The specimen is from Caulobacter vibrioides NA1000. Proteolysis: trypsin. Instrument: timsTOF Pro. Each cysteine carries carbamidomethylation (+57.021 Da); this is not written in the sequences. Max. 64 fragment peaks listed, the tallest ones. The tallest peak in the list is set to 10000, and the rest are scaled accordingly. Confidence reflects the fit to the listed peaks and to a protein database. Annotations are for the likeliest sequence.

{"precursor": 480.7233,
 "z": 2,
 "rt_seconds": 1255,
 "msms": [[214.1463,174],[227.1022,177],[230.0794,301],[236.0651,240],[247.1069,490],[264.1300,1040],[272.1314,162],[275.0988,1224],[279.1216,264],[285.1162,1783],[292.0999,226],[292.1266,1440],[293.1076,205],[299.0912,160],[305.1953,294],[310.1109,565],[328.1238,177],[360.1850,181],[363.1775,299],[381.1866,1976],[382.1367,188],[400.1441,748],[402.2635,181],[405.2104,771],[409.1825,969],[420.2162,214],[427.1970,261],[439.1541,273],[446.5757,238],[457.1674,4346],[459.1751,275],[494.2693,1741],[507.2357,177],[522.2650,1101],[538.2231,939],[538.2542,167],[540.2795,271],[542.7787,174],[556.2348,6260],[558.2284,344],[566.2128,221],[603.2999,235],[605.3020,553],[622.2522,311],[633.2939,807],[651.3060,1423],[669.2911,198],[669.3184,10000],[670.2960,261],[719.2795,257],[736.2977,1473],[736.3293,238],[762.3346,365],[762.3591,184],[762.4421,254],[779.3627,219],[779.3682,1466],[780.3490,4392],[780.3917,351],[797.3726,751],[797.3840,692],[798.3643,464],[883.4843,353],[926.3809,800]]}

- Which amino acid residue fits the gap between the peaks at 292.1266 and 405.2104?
  Gap 113.0838: leucine or isoleucine (L/I), residue mass 113.0841.

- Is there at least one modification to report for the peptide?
  No, none to report.

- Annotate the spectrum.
  285.12 is y2; 400.14 is y3; 457.17 is y4; 556.23 is y5; 669.32 is y6; 797.38 is y7; 292.13 is b2; 405.21 is b3; 382.14 is y3-H2O; 439.15 is y4-H2O; 538.22 is y5-H2O; 651.31 is y6-H2O; 779.37 is y7-H2O; 780.35 is y7-NH3; 275.10 is b2-NH3; 264.13 is a2; 310.11 is internal GDH; 409.18 is internal VGDH

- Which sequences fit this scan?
  YQIVGDHE (99%)

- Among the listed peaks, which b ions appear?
  b2 and b3.

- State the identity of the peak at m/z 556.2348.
  m/z: 556.2348 | Ion: y5 | Description: the last 5 residues (VGDHE), charge 1+

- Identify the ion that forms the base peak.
  You are looking at y6 at m/z 669.3184, which corresponds to the last 6 residues (IVGDHE), charge 1+.